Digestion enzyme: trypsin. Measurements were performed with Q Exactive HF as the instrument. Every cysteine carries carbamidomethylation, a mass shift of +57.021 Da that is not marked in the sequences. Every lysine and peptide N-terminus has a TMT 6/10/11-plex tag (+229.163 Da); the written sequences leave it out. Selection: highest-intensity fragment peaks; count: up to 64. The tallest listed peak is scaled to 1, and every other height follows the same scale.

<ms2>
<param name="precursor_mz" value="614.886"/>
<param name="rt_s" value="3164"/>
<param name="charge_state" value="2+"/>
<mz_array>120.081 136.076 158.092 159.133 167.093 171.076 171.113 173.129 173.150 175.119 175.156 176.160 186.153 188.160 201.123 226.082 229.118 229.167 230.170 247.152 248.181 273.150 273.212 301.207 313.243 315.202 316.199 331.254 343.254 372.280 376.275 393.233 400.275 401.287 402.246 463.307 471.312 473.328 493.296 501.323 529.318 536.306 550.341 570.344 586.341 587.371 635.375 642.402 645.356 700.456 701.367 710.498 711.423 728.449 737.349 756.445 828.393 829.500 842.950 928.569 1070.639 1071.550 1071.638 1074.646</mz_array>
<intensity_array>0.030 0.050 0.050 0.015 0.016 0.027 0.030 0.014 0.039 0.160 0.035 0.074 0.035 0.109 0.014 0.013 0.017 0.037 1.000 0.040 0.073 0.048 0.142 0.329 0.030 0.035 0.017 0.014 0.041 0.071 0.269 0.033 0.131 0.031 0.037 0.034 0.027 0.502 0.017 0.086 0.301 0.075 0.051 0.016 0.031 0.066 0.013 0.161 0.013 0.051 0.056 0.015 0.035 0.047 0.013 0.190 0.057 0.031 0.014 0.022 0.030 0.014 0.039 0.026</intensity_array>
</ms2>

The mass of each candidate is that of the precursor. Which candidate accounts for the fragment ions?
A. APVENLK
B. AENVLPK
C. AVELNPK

C fits best. Totals of matched b and y ions: 3 for A, 5 for B and 11 for C.

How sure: 0.99
Peak assignments: 230.170 whole tag | 473.328 y2 | 301.207 b1 | 529.318 b3 | 376.275 y1 | 756.445 b5 | 642.402 b4 | 273.212 a1 | 400.275 b2 | 501.323 a3 | 372.280 a2 | 587.371 y3 | 700.456 y4 | 728.449 a5 | 829.500 y5 | 928.569 y6 | 229.118 int VE | 570.344 y3-NH3 | 201.123 int VE-CO